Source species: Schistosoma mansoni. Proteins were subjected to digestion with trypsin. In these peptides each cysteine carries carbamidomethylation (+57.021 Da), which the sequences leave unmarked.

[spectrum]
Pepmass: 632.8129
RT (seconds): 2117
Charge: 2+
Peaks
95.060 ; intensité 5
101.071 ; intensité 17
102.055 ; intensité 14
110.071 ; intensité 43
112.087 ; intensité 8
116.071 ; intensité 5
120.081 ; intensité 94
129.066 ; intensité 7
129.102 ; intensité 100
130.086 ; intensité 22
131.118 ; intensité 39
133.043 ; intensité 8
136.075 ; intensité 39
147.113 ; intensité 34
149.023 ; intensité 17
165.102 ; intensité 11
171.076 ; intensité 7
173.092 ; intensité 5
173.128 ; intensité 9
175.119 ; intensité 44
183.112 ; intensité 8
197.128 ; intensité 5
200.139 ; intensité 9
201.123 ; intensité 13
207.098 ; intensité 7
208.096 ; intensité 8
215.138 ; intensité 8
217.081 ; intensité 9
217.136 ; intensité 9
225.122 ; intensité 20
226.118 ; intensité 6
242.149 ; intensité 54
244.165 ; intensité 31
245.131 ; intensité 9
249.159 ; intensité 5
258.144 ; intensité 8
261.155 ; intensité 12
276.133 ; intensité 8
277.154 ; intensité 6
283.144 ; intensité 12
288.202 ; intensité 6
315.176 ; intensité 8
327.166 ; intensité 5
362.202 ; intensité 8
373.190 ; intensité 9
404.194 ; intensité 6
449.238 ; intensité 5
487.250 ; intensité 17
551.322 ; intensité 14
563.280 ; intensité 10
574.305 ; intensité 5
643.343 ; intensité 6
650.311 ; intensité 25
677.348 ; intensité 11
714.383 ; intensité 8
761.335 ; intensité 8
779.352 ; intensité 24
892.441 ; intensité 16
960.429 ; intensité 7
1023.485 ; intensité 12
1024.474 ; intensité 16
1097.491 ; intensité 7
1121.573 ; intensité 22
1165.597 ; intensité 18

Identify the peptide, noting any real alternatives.
LQMLESGGSTNK, probability 0.99

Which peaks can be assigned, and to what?
y1 147.113
y2 261.155
y3 362.202
y4 449.238
y6 563.280
y7 650.311
y8 779.352
y9 892.441
y10 1023.485
b2 242.149
b3 373.190
y1-H2O 129.102
y1-NH3 130.086
y8-H2O 761.335
b2-NH3 225.122
imm. Q 101.071
imm. E 102.055

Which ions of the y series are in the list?
y1, y2, y3, y4, y6, y7, y8, y9 and y10.

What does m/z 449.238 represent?
m/z 449.238 = y4; the last 4 residues (STNK), charge 1+.

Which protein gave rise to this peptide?
Endoplasmic reticulum transmembrane protein (Q15ET3), residues 226 to 237; it is shared, with other genes numbering 1.